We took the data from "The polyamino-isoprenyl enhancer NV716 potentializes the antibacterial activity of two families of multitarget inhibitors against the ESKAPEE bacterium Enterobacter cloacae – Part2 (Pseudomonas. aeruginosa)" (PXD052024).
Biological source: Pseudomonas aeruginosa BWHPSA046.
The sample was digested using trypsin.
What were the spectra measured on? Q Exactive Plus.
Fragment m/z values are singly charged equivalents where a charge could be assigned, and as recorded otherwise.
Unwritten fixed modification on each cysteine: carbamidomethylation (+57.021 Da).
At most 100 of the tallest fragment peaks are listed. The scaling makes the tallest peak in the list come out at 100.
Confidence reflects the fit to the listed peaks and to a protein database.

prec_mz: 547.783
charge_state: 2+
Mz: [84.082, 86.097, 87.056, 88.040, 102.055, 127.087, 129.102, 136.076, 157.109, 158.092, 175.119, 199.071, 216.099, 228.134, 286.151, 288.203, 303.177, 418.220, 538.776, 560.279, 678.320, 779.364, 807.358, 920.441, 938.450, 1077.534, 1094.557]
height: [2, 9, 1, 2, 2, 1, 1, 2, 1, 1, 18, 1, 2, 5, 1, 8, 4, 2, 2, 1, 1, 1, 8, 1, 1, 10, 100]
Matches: {"RTESGFELR": "99%"}
Modifications: none; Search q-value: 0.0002; Organism: Pseudomonas aeruginosa; Precursor neutral mass: 1093.551 Da
Fragment annotation: imm. L/I 86.10, imm. E 102.06, y1-H2O 157.11, y1-NH3 158.09, y1 175.12, y2 288.20, parent-H2O++ 538.78, b6 678.32, a7 779.36, b7 807.36, b8 920.44, y8 938.45, parent 1094.56